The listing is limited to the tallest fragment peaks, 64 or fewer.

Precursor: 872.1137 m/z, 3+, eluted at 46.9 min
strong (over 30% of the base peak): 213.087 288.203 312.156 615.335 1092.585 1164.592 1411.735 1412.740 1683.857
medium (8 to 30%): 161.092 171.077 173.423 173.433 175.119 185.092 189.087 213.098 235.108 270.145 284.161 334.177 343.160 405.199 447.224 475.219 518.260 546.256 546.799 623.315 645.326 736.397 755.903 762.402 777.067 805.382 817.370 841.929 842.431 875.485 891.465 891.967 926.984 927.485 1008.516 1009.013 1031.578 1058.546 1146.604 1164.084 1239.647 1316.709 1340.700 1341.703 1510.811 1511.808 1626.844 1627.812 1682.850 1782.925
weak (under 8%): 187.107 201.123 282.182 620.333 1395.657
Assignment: TSVPDVYAVGDVATFPMKLYGDIR
Certainty: 99%
Runners-up: -
Mods: none; Formula: C119H184N28O36S; Precursor error: +1.7 ppm; Cleavages seen: 14 of 23; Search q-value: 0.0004; Stretches of unproven order: T1-S2, V3-V6, G10-D11, P16-K18, Y20-D22
Matched peaks:
a2: 161.092
b2-H2O: 171.077
y1: 175.119
internal-PD-CO: 185.092
internal-SV: 187.107
b2: 189.087
internal-PD: 213.087
internal-YA: 235.108
b3-H2O: 270.145
internal-SVP: 284.161
y2: 288.203
y5(2+): 312.156
internal-VYA: 334.177
internal-AVGD: 343.160
internal-PDVY: 475.219
internal-PDVYA: 546.256
y9(2+): 546.799
y10(2+): 620.333
y5: 623.315
internal-PDVYAV: 645.326
y6: 736.397
y13(2+): 755.903
y15(2+): 841.929
y16(2+): 891.465
y16(2+)+i: 891.967
y17(2+): 926.984
y17(2+)+i: 927.485
y18(2+): 1008.516
y18(2+)+i: 1009.013
y9: 1092.585
y10: 1239.647
y11: 1340.700
y11+i: 1341.703
y12: 1411.735
y12+i: 1412.740
y13: 1510.811
y13+i: 1511.808
y15: 1682.850
Probably mixed in: ISVQGIDGVLFPLEEK (2+), giving b2 201.123, y3 405.199, y5 615.335, y6 762.402, y7 875.485, y9 1031.578, y10 1146.604, y12 1316.709

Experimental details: The protease here was trypsin. Spectra from Orbitrap Fusion, fragmentation method HCD.